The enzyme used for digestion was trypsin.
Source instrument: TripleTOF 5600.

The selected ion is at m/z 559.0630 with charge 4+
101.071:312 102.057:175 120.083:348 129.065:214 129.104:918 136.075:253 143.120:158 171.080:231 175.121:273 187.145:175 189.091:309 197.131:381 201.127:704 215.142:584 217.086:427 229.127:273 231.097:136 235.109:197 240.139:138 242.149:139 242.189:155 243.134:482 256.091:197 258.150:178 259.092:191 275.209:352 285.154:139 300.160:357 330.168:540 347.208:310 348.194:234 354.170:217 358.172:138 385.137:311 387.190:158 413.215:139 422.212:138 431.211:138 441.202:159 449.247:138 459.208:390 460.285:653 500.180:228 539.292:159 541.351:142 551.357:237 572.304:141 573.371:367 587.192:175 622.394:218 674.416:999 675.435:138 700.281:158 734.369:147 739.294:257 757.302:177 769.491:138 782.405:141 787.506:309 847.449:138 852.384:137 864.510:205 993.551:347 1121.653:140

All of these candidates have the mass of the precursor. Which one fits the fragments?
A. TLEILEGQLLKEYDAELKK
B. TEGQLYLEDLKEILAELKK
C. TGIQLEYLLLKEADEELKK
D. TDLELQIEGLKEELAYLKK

The peptide is TDLELQIEGLKEELAYLKK (D). How many b and y ions match? 2 for A, 2 for B, 1 for C and 9 for D.

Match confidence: near certain
Fragment annotation: 101.071 is imm Q | 102.057 is imm E | 129.104 is y1-H2O | 136.075 is imm Y | 217.086 is b2 | 275.209 is y2 | 330.168 is b3 | 431.211 is a4 | 441.202 is b4-H2O | 459.208 is b4 | 551.357 is y4 | 622.394 is y5 | 864.510 is y7 | 993.551 is y8 | 1121.653 is y9